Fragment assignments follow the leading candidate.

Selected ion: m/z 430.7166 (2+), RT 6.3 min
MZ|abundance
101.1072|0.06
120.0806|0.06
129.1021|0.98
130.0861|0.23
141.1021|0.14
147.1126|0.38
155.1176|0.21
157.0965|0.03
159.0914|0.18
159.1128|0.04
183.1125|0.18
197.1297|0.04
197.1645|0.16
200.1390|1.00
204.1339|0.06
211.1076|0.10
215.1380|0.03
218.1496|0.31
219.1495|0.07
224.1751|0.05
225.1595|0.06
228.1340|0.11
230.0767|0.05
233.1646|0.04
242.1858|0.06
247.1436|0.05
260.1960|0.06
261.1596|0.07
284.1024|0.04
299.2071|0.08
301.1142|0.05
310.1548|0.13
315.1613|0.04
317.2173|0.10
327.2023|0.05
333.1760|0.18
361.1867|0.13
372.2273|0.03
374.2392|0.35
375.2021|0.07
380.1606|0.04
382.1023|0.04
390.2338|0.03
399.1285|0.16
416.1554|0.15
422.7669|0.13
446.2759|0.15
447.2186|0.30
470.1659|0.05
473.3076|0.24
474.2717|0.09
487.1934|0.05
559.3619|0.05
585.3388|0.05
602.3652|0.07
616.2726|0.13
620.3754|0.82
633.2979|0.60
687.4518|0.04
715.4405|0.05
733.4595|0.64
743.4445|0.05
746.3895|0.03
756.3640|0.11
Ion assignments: y1+ +K = 147.1126, y2+ +A = 218.1496, y3+ +D = 333.1760, y4+ +N = 447.2186, y5+ +W = 633.2979, y6+ +I = 746.3895, b2+ +NI = 228.1340, y1-H2O+ = 129.1021, y1-NH3+ = 130.0861, y5-NH3+ = 616.2726, b2-NH3+ = 211.1076, a2+ = 200.1390, internal-NDA = 301.1142, internal-WND = 416.1554, internal-WNDA = 487.1934, Imm-K = 101.1072, Imm-W = 159.0914
Likeliest peptide: NIWNDAK (secure)
Theoretical neutral mass: 859.4188 Da | Share of listed intensity explained: 48% | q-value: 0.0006 | Order not shown by the fragments: none

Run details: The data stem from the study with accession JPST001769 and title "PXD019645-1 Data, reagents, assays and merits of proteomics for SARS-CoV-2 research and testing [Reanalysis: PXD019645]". The protease used was trypsin. Tandem mass spectra were obtained on Orbitrap Fusion Lumos.